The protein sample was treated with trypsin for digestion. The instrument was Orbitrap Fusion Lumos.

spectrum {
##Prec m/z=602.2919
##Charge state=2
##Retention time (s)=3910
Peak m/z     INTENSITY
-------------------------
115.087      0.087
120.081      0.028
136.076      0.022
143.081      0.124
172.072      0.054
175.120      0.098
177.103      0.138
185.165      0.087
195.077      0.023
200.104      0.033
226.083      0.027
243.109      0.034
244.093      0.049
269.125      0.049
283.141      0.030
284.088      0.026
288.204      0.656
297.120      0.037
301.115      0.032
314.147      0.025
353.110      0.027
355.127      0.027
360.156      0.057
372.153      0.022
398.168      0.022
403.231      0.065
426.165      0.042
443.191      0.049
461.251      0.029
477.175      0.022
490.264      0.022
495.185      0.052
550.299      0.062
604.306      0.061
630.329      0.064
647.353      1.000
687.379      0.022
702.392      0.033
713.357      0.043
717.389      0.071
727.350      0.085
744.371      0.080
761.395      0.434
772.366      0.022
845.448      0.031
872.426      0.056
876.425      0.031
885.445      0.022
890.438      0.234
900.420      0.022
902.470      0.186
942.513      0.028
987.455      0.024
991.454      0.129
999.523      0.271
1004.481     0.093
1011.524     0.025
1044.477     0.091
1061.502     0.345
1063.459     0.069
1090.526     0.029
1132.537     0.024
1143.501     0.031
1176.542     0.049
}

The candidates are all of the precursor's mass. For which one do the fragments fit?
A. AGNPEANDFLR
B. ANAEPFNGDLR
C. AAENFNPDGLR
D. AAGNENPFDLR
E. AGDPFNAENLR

Answer: D
Matched fragment ions of the b and y series: 5 for A, 4 for B, 5 for C, 14 for D and 4 for E.

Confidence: near certain, 99%
Explained peaks: 115.09 is a(2); 120.08 is immonium F; 143.08 is b(2); 172.07 is GN internal; 175.12 is y(1); 200.10 is b(3); 226.08 is NE-H2O internal; 243.11 is AGN internal; 244.09 is NE internal; 288.20 is y(2); 297.12 is b(4)-NH3; 301.12 is GNE internal; 314.15 is b(4); 360.16 is PFD internal; 372.15 is AGNE internal; 403.23 is y(3); 426.17 is b(5)-NH3; 443.19 is b(5); 550.30 is y(4); 630.33 is y(5)-NH3; 647.35 is y(5); 744.37 is y(6)-NH3; 761.40 is y(6); 872.43 is y(7)-H2O; 890.44 is y(7); 987.46 is y(8)-NH3; 1004.48 is y(8); 1044.48 is y(9)-NH3; 1061.50 is y(9); 1132.54 is y(10)